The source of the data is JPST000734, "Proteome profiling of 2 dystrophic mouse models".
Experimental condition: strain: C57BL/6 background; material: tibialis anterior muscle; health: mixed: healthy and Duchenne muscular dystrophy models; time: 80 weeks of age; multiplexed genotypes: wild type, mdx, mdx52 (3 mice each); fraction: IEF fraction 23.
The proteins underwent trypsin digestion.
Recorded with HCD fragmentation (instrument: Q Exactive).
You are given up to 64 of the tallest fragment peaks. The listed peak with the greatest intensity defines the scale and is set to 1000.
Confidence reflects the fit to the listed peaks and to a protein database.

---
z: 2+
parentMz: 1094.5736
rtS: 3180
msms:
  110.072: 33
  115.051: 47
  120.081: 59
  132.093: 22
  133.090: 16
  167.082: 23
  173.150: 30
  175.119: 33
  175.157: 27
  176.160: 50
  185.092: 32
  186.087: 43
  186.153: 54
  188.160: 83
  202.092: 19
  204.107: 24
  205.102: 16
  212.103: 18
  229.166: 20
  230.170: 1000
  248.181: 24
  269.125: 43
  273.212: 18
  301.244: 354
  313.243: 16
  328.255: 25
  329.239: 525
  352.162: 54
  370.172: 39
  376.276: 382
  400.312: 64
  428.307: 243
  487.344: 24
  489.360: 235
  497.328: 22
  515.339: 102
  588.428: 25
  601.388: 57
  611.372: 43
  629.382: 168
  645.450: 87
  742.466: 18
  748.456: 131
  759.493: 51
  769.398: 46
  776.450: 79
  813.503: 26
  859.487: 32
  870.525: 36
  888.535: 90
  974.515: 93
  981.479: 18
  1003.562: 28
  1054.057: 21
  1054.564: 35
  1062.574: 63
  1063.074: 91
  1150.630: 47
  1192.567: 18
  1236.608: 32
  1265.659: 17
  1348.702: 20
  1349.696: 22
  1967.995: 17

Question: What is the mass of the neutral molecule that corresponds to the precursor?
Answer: The calculation (m/z − 1.00728) × 2 returns 2187.133 Da.

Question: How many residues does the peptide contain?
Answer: 15 residues long.

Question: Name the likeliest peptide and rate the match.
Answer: (+229.16)-VVSNFM(+15.99)DFDENGVLK(+229.16), confident

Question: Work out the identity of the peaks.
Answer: 376.276 (y1) | 489.360 (y2) | 588.428 (y3) | 645.450 (y4) | 759.493 (y5) | 888.535 (y6) | 1003.562 (y7) | 1150.630 (y8) | 1265.659 (y9) | 329.239 (b1) | 428.307 (b2) | 515.339 (b3) | 629.382 (b4) | 776.450 (b5) | 742.466 (y5-NH3) | 870.525 (y6-H2O) | 1348.702 (y10-CH4SO) | 497.328 (b3-H2O) | 611.372 (b4-H2O) | 859.487 (b6-CH4SO) | 974.515 (b7-CH4SO) | 1236.608 (b9-CH4SO) | 301.244 (a1) | 400.312 (a2) | 487.344 (a3) | 601.388 (a4) | 748.456 (a5) | 1062.574 (parent-CH4SO++) | 120.081 (immonium F) | 230.170 (intact tag) | 1063.074 (parent-CH4SO++ M+1) | 1349.696 (y10-CH4SO M+1)